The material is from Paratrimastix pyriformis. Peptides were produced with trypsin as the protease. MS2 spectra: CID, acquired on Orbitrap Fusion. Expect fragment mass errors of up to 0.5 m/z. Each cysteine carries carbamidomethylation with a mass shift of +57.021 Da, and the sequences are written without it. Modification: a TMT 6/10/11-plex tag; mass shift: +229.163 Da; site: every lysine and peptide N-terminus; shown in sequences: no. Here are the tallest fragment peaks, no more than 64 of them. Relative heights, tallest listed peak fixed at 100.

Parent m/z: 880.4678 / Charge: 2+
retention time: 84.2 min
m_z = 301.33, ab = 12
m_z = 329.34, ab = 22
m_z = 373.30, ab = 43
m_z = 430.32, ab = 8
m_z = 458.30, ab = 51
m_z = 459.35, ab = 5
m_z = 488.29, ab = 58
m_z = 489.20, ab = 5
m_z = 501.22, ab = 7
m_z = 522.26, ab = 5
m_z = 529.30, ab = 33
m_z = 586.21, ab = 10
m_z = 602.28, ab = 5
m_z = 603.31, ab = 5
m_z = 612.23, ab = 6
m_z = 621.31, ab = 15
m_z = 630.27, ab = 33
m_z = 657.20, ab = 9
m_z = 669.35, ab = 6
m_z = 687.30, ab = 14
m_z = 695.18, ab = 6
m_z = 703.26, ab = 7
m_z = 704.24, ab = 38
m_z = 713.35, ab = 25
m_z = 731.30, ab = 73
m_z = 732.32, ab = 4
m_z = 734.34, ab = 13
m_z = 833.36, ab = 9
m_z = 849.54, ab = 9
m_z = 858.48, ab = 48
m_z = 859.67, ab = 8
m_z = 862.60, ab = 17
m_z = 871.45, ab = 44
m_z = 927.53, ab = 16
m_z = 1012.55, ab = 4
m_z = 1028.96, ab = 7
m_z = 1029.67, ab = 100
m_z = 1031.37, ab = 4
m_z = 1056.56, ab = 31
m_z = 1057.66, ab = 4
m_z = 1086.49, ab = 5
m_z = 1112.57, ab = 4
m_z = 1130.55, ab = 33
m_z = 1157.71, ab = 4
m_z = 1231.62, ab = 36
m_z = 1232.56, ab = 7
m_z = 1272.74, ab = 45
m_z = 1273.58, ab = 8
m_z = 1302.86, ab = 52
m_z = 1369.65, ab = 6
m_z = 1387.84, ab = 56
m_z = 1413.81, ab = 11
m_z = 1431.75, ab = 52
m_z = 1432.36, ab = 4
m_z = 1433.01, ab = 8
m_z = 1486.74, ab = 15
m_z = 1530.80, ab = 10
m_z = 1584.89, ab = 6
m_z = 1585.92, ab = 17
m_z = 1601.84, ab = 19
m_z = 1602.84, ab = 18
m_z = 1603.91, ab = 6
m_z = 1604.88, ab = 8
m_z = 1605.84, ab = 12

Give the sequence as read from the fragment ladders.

From precursor m/z 880.4678 and charge 2+, the neutral mass comes to 1758.921 Da.

y series, read from the C-terminus, starting from water plus a proton (19.018):
y ion 373.30: +354.28 = a gap, not read here
y ion 488.29: +114.99 = D
y ion 603.31: +115.02 = D
y ion 704.24: +100.93 = T
y ion 833.36: +129.12 = E
y ion 1029.67: +196.31 = possibly P + V (order not shown)
y ion 1130.55: +100.88 = T
y ion 1231.62: +101.07 = T
y ion 1302.86: +71.24 = A
y ion 1431.75: +128.89 = E
Last y ion to whole peptide (MH+): 328.18 = V with the terminal +229.16

The b ladder begins at 1.007 (a proton) and is read from the N-terminus:
b1 329.34: +328.33 = V with the terminal +229.16
b2 458.30: +128.96 = E
b3 529.30: +71.00 = A
b4 630.27: +100.97 = T
b5 731.30: +101.03 = T
b7 927.53: +196.23 = possibly P + V (order not shown)
b8 1056.56: +129.03 = E
b9 1157.71: +101.15 = T
b10 1272.74: +115.03 = D
b11 1387.84: +115.10 = D
b12 1486.74: +98.90 = V
b13 1585.92: +99.18 = V
How far from the last b ion to MH+ minus water? 156.00 = R

So far the sequence reads VEATT{196.23}ETDDVVR, with masses in place of the unread parts.

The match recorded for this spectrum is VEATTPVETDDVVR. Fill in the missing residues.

Gap 196.23 -> PV (196.121)
Its calculated mass is 1758.920 Da, and the precursor gives 1758.921.

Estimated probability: 99%
Explained peaks: y3 at 373.30; y4 at 488.29; y5 at 603.31; y6 at 704.24; y7 at 833.36; y9 at 1029.67; y10 at 1130.55; y11 at 1231.62; y12 at 1302.86; y13 at 1431.75; b1 at 329.34; b2 at 458.30; b3 at 529.30; b4 at 630.27; b5 at 731.30; b7 at 927.53; b8 at 1056.56; b9 at 1157.71; b10 at 1272.74; b11 at 1387.84; b12 at 1486.74; b13 at 1585.92; y5-NH3 at 586.21; y6-NH3 at 687.30; y9-NH3 at 1012.55; y10-H2O at 1112.57; y13-H2O at 1413.81; b4-H2O at 612.23; b5-H2O at 713.35; b11-H2O at 1369.65; a1 at 301.33; a2 at 430.32; a3 at 501.22; a4 at 602.28; a5 at 703.26; prec-H2O++ at 871.45; b2 13C at 459.35; y4 13C at 489.20; b5 13C at 732.32; b8 13C at 1057.66; y11 13C at 1232.56; b10 13C at 1273.58